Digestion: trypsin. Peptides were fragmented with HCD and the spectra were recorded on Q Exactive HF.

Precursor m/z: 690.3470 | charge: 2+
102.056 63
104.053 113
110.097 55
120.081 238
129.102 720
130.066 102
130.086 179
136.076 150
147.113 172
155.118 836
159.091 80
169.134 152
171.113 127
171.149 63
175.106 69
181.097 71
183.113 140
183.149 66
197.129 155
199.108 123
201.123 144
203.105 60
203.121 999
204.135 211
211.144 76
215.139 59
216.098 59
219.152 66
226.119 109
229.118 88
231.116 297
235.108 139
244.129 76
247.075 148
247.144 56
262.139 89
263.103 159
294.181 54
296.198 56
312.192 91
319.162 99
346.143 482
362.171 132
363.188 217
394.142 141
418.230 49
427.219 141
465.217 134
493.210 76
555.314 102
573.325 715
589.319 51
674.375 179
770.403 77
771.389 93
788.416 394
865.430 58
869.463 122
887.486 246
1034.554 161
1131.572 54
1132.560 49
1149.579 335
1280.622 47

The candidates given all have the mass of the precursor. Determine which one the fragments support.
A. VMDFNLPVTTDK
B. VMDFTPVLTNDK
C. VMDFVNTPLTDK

VMDFVNTPLTDK, choice C.

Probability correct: 0.99
Annotated peaks: 104.053 is immonium M | 120.081 is immonium F | 129.102 is y1-H2O | 130.086 is y1-NH3 | 147.113 is y1 | 171.113 is int TP-CO | 181.097 is int TP-H2O | 183.149 is int PL-CO | 197.129 is int LT-H2O | 199.108 is int TP | 203.121 is a2 | 211.144 is int PL | 215.139 is int LT | 216.098 is int NT | 219.152 is int FV-CO | 231.116 is b2 | 235.108 is int DF-CO | 244.129 is y2-H2O | 247.075 is int MD | 247.144 is int FV | 262.139 is y2 | 263.103 is int DF | 294.181 is int TPL-H2O | 312.192 is int TPL | 346.143 is b3 | 362.171 is int DFV | 363.188 is y3 | 394.142 is int MDF | 427.219 is int PLTD | 465.217 is a4 | 493.210 is b4 | 555.314 is y5-H2O | 573.325 is y5 | 674.375 is y6 | 770.403 is y7-H2O | 771.389 is y7-NH3 | 788.416 is y7 | 887.486 is y8 | 1034.554 is y9 | 1131.572 is y10-H2O | 1132.560 is y10-NH3 | 1149.579 is y10 | 1280.622 is y11